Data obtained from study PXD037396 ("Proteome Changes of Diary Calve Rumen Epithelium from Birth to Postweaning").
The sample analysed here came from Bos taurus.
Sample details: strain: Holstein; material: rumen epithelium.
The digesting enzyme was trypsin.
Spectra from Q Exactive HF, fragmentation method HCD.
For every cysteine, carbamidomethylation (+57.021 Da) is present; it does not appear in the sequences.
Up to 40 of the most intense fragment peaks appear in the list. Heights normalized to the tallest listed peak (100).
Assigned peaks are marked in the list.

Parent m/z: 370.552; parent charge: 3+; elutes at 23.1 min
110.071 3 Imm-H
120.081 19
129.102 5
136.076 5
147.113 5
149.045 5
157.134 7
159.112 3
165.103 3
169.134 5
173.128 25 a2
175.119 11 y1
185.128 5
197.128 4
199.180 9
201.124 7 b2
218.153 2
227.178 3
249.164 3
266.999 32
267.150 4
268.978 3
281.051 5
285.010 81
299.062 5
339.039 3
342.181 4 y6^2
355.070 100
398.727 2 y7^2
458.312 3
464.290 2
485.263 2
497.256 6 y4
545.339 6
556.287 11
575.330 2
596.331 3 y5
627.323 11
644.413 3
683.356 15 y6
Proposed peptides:
- SLLLSVQHGR (0.99)
Modified residues: none
Chemical formula: C48H84N16O14
Calculated monoisotopic mass: 1108.6353 Da
Intensity explained: 18%
Cleavages seen: 6 of 9
Protein match: Epiplakin 1 (EPPK1, A0A3Q1LMV9)
Order not fixed by the main ion series: S1-L2, Q7-G9